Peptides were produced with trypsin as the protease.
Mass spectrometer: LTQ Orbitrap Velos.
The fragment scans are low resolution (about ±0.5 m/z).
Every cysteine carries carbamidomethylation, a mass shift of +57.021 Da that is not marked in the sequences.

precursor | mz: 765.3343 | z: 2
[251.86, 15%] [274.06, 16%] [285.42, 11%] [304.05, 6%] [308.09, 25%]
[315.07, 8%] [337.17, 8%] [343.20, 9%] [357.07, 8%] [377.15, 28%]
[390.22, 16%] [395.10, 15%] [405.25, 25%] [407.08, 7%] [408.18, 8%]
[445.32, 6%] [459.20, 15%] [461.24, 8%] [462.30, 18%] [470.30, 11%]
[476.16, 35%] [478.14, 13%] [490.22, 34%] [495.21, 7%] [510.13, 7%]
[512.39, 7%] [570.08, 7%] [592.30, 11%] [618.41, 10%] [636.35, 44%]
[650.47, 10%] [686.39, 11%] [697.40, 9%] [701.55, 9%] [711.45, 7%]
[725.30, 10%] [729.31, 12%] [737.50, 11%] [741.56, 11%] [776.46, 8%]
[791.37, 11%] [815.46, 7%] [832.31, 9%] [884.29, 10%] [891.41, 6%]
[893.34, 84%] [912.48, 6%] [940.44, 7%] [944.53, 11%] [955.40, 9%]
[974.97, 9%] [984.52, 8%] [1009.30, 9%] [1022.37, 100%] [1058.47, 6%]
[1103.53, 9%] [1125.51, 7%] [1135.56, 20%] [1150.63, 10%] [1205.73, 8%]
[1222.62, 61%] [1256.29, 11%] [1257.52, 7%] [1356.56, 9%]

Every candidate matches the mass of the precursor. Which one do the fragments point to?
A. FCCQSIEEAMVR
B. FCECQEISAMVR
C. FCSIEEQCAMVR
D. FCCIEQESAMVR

Candidate C.

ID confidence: almost certain, 99%
Marked peaks:
  274.06 y2
  308.09 b2
  377.15 b3-H2O
  395.10 b3
  405.25 y3
  459.20 y4-NH3
  476.16 y4
  490.22 b4-H2O
  636.35 y5
  893.34 y7
  1022.37 y8
  1125.51 b9
  1135.56 y9
  1222.62 y10
  1256.29 b10